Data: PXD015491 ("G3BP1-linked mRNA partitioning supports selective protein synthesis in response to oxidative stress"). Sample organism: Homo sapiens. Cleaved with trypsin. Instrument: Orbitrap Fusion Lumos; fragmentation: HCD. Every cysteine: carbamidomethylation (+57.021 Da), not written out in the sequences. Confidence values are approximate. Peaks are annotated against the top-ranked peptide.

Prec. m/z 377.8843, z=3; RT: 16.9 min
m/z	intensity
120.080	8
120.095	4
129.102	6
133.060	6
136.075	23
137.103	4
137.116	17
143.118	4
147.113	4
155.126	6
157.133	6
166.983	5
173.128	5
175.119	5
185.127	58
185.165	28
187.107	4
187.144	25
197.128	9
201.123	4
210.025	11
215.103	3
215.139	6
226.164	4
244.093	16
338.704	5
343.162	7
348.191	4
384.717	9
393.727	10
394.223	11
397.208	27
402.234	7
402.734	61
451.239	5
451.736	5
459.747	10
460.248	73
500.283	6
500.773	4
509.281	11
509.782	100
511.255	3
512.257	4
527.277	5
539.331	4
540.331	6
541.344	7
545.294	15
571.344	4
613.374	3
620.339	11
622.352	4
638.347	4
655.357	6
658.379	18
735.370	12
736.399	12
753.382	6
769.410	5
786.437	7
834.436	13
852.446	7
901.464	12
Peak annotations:
* 185.127 = y1 +R[Label:13C(6)15N(4)]
* 397.208 = y3 +PD
* 338.704 = y5^2 +IR[Label:13C(6)15N(4)]
* 402.734 = y6^2 +Q
* 460.248 = y7^2 +D
* 509.782 = y8^2 +V
* 393.727 = y6-H2O^2
* 394.223 = y6-NH3^2
* 451.239 = y7-H2O^2
* 451.736 = y7-NH3^2
* 500.773 = y8-H2O^2
* 185.165 = a2
* 187.107 = internal VD-CO
* 215.103 = internal VD
* 244.093 = internal DQ
* 343.162 = internal VDQ
Leading candidate: IVDQIR[Label:13C(6)15N(4)]PDR[Label:13C(6)15N(4)] (0.99)
PTMs: a heavy SILAC label on R6 and a heavy SILAC label on R9
Molecular formula: C35[13C]12H82N8[15N]8O15
Share of listed intensity explained: 53%
Bonds covered: 6 of 8
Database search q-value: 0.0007
Residues the ladder does not order: I5-R6, P7-D8